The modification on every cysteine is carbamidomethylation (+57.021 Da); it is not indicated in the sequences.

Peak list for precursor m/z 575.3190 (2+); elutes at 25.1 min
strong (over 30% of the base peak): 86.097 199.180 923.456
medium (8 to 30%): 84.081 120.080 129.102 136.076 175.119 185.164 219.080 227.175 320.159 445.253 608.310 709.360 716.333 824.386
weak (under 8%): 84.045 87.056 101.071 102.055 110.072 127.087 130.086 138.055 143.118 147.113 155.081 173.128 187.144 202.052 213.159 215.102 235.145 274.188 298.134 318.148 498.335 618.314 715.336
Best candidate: IIVDTYGGVGR, almost certain
PTMs: none; Formula: C51H84N14O16; Theoretical neutral mass: 1148.6190 Da; Bonds covered: 6 of 10; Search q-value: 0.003; Precursor neutral mass: 1148.623 Da
Annotation: immonium L/I = 86.097, immonium Y = 136.076, y1 = 175.119, internal-IV-28 = 185.164, a2 = 199.180, internal-IV = 213.159, internal-VD = 215.102, b2 = 227.175, y5 = 445.253, y6 = 608.310, y7 = 709.360, y8 = 824.386, y9 = 923.456

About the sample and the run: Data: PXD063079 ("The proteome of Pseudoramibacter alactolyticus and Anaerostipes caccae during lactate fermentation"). The study's record names Anaerostipes caccae and Pseudoramibacter alactolyticus. Recorded for this sample: material: cells; time: mid-exponential phase. Protease used: trypsin. Fragmentation: HCD; instrument: Q Exactive.